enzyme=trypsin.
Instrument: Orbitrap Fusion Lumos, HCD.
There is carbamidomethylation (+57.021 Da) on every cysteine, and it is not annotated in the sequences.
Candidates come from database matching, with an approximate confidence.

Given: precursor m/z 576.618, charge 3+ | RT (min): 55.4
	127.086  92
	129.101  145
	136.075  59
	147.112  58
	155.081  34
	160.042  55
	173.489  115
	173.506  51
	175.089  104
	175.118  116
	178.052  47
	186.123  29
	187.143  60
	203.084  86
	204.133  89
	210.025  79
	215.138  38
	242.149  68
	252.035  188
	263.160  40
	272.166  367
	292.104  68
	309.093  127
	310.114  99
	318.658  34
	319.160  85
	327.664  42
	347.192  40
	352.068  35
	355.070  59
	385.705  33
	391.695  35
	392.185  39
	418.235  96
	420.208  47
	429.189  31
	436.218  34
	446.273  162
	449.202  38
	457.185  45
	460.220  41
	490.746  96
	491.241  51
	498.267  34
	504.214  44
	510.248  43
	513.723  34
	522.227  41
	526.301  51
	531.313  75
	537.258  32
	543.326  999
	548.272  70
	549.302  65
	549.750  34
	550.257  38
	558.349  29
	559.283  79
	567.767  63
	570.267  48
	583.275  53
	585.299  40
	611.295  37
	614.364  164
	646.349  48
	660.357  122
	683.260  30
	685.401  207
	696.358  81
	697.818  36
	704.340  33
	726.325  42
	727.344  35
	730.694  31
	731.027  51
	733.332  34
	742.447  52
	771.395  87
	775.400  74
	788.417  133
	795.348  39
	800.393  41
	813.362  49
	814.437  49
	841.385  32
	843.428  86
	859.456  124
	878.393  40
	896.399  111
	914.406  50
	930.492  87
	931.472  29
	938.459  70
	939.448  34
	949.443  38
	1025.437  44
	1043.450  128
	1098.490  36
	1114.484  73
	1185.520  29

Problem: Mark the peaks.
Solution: 543.326: y5 | 272.166: y5++ | 685.401: y7 | 614.364: y6 | 446.273: y4 | 1043.450: b10 | 175.118: y1 | 896.399: b9-H2O | 175.089: a2 | 127.086: int(PG-CO) | 203.084: b2 | 559.283: y11++ | 1114.484: b11 | 187.143: int(TI-CO) | 526.301: y5-NH3 | 914.406: b9 | 813.362: b8 | 814.437: y8 | 1025.437: b10-H2O | 510.248: b5 | 726.325: b7 | 522.227: b10++ | 263.160: y5-H2O++ | 795.348: b8-H2O | 215.138: int(TI) | 611.295: b6 | 155.081: int(PG) | 1185.520: b12 | 186.123: y3-H2O++

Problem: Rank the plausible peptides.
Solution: AMIGHTDSTEAAPGTIR (near certain)